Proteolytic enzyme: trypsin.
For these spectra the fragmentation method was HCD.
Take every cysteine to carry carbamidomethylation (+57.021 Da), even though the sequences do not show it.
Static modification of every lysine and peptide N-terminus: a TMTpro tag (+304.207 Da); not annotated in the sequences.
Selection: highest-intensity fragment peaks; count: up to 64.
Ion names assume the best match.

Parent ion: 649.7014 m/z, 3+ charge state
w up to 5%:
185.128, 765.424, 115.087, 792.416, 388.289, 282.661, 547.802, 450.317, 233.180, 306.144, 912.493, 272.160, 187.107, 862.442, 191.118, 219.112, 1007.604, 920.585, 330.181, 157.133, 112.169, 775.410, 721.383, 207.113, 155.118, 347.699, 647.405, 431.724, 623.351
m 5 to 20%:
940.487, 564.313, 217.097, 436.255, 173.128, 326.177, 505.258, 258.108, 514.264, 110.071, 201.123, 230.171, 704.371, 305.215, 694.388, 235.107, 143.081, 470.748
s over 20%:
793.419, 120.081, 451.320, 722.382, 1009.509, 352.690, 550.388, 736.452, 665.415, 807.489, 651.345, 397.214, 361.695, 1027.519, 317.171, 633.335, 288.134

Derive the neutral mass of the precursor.
1946.082 Da, from (m/z − 1.00728) × 3.

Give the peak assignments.
115.09 internal AA-CO
120.08 immonium F
143.08 internal AA
157.13 internal IA-CO
173.13 internal SI-CO
185.13 internal IA
191.12 internal AF-CO
201.12 internal SI
207.11 internal FS-CO
217.10 internal FS-H2O
219.11 internal AF
235.11 internal FS
258.11 internal AAD
272.16 internal SIA
288.13 internal AFS-H2O
305.22 cleaved tag
306.14 internal AFS
436.26 b1
451.32 y1
550.39 y2
564.31 b2
623.35 a3
633.34 b3-H2O
647.41 y3-H2O
651.35 b3
665.42 y3
694.39 a4
704.37 b4-H2O
722.38 b4
736.45 y4
765.42 a5
775.41 b5-H2O
793.42 b5
807.49 y5
912.49 a6
940.49 b6
1007.60 y7
1009.51 b7-H2O
1027.52 b7

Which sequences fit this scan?
MQSAAFSIAADVK
Chance of being right: 0.99

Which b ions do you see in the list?
b1, b2, b3, b4, b5, b6 and b7.

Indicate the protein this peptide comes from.
YLP motif-containing protein 1 (YLPM1, P49750), residues 879 to 891.

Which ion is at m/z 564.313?
m/z 564.313, ion b2, the first 2 residues (MQ), charge 1+.